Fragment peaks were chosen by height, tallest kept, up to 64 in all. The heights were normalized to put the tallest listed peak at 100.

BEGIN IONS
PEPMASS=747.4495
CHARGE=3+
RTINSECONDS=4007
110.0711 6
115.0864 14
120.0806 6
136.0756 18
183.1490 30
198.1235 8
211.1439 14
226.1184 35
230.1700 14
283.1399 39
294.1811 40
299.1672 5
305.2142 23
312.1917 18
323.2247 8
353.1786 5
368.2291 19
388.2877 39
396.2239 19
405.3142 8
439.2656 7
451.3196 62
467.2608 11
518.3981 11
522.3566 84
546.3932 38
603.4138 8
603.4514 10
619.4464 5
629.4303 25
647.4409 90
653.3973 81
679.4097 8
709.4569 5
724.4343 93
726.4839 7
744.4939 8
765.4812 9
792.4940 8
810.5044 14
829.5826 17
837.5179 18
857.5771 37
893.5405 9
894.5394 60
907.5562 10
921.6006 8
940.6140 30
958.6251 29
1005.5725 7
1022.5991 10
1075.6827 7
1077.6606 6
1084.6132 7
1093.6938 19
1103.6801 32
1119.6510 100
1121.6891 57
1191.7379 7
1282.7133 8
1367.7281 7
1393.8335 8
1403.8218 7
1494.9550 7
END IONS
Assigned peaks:
mz,ion
451.32,y1
522.36,y2
653.40,y3
724.43,y4
837.52,y5
894.54,y6
1022.60,y7
1119.65,y8
1282.71,y9
546.39,b2
647.44,b3
744.49,b4
857.58,b5
958.63,b6
1121.69,b7
1403.82,b10
1005.57,y7-NH3
629.43,b3-H2O
726.48,b4-H2O
940.61,b6-H2O
1103.68,b7-H2O
405.31,a1
518.40,a2
619.45,a3
829.58,a5
1093.69,a7
183.15,internal-PI-CO
198.12,internal-PQ-CO
211.14,internal-PI
226.12,internal-PQ
283.14,internal-PQG
294.18,internal-LTP-H2O
312.19,internal-LTP
396.22,internal-PQGL
467.26,internal-PQGLA
136.08,immonium Y
305.21,whole tag
Ranked matches:
* K[TMTpro]LTPITYPQGLAMAK[TMTpro], probability 0.98
Molecular formula: C91[13C]14H176N20[15N]4O26S | Calculated monoisotopic mass: 2239.3259 Da | Matched intensity: 82% | Bond coverage: 13 of 14 | Order not shown by the fragments: K1-L2

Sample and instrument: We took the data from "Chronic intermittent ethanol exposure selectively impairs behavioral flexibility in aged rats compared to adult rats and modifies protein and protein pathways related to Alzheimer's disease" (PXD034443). Sample origin: Rattus norvegicus. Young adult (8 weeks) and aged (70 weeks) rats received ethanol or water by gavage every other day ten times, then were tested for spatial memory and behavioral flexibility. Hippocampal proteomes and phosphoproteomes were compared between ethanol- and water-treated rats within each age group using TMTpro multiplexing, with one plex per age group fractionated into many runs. Conditions of this sample: material: hippocampus; time: young adult (8 weeks old at start); tmt mix: ethanol gavage and water gavage rats; fraction: 17. Peptides were produced with trypsin as the protease. Instrument of acquisition: Q Exactive HF.